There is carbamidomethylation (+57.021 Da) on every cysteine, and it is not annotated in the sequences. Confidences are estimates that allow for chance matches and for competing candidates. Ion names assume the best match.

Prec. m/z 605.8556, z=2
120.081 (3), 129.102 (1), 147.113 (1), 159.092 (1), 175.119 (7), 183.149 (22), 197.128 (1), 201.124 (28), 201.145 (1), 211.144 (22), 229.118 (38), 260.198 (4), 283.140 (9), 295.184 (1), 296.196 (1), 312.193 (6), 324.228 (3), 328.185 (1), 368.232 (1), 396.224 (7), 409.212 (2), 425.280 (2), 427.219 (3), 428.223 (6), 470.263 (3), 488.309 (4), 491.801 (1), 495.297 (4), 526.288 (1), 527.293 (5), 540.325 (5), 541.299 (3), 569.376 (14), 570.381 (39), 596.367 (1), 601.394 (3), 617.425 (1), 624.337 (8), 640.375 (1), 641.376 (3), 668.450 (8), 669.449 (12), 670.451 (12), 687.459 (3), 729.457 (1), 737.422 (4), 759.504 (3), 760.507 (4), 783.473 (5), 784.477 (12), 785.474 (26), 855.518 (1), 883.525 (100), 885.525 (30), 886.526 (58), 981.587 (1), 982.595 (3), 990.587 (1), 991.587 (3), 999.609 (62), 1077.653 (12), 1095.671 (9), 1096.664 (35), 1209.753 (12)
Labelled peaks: 883.525 is y8, 229.118 is b2, 201.124 is a2, 1095.671 is y10, 283.140 is internal PGQ, 624.337 is internal PGQIVE, 396.224 is internal PGQI, 260.198 is y2, 488.309 is y4, 495.297 is internal PGQIV, 982.595 is y9, 470.263 is internal QIVE, 601.394 is y5, 129.102 is y1-H2O, 491.801 is y9++, 147.113 is y1, 729.457 is y6, 328.185 is b3
Call: DLVPGQIVELK - 0.99
Chemical formula: C55H95N13O17 | Intensity explained: 33% | Bond coverage: 8 of 10 | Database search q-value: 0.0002 | Taxon: Trichoplusia ni | Neutral mass: 1209.697 Da | Order not fixed by the main ion series: P4-G5, V8-E9

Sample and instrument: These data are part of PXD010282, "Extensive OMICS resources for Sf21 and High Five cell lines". The study covers Spodoptera frugiperda and Trichoplusia ni. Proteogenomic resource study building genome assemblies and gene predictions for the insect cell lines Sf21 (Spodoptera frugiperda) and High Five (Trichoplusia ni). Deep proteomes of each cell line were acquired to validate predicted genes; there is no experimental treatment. Sample details: strain: High Five; material: cells; extract: tryptic peptides, high pH reversed-phase prefractionated; method: MaxQuant Andromeda peak list, HCD FTMS. The protein sample was treated with trypsin for digestion. The peak lists were processed by MaxQuant, which moves fragments of known charge to their 1+ m/z.